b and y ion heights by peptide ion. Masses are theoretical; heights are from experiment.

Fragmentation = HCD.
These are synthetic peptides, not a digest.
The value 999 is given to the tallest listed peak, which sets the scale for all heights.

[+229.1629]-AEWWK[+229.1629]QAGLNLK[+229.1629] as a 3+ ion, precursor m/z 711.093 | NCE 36
301.207 519 b1
376.276 879 y1
430.250 999 b2
489.360 370 y2
580.337 809 b5²⁺
603.403 559 y3
616.329 440 b3
644.366 879 b6²⁺
665.435 400 y8²⁺
679.885 589 b7²⁺
708.395 440 b8²⁺
716.487 170 y4
758.474 330 y9²⁺
764.937 260 b9²⁺
773.508 659 y5
802.409 200 b4
821.959 430 b10²⁺
844.545 470 y6
851.514 360 y10²⁺
878.501 170 b11²⁺
916.035 260 y11²⁺
972.604 300 y7
1159.666 60 b5
1287.725 50 b6
1329.862 40 y8

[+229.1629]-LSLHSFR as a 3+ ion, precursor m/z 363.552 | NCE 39
175.119 430 y1
273.643 100 y4²⁺
322.187 110 y2
343.254 559 b1
384.234 20 b5²⁺
409.219 579 y3
430.286 999 b2
543.370 130 b3
546.278 150 y4
746.394 20 y6

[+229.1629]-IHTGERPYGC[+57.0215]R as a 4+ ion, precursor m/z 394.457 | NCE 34
175.119 250 y1
240.660 240 b2²⁺
291.184 60 b3²⁺
326.647 100 y5²⁺
343.254 999 b1
384.216 50 b5²⁺
392.171 370 y3
404.698 160 y6²⁺
467.570 130 b10³⁺
469.219 140 y7²⁺
480.313 230 b2
497.730 889 y8²⁺
548.254 739 y9²⁺
555.234 170 y4
652.287 480 y5

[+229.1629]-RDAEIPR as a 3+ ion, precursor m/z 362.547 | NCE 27
136.589 50 y2²⁺
175.119 330 y1
193.639 120 b1²⁺
251.153 999 b2²⁺
272.172 749 y2
286.671 40 b3²⁺
351.193 869 b4²⁺
385.256 360 y3
407.735 659 b5²⁺
456.261 90 b6²⁺
514.298 210 y4
585.336 380 y5
700.362 50 y6
701.378 40 b4
814.462 40 b5

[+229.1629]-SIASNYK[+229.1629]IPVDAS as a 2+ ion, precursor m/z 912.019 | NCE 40
317.202 519 b1
430.286 310 b2
488.235 70 y5
501.323 250 b3
588.355 140 b4
601.319 20 y6
611.863 999 b7²⁺
668.405 240 b8²⁺
702.398 240 b5
716.932 20 b9²⁺
766.466 20 b10²⁺
823.980 100 b11²⁺
865.462 170 b6
958.577 10 y7
1222.720 40 b7

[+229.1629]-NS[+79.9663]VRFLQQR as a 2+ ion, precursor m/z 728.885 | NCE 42
175.119 999 y1
303.178 110 y2
344.213 639 b1
431.236 220 y3
473.783 150 y7²⁺
544.320 190 y4
691.389 360 y5
847.490 30 y6
946.558 70 y7

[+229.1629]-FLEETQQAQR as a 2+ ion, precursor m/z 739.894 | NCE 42
175.119 999 y1
303.178 180 y2
374.215 220 y3
377.239 989 b1
490.323 509 b2
502.273 130 y4
619.365 619 b3
630.332 120 y5
731.379 390 y6
748.408 599 b4
849.456 290 b5
860.422 240 y7
977.514 190 b6
989.465 170 y8
1102.549 260 y9
1105.573 80 b7
1176.610 30 b8

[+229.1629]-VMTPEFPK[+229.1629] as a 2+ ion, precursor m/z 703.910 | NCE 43
329.239 919 b1
376.276 280 y1
460.279 539 b2
473.328 999 y2
561.327 260 b3
620.397 150 y3
749.440 20 y4
787.422 120 b5
846.492 140 y5
934.491 30 b6
947.540 20 y6

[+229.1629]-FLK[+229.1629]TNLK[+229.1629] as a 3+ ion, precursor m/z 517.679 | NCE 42
376.276 999 y1
377.239 959 b1
424.294 240 b3²⁺
474.818 140 b4²⁺
489.360 490 y2
490.323 400 b2
531.358 320 y5²⁺
531.839 719 b5²⁺
587.900 539 y6²⁺
603.403 460 y3
704.450 739 y4
847.581 40 b3
1062.671 50 b5

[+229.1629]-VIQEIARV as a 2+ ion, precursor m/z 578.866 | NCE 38
118.086 40 y1
274.187 70 y2
329.239 609 b1
345.224 50 y3
442.323 310 b2
458.309 300 y4
520.327 330 b7²⁺
570.381 380 b3
587.351 80 y5
699.424 999 b4
715.410 190 y6
812.508 290 b5
828.494 500 y7
883.545 180 b6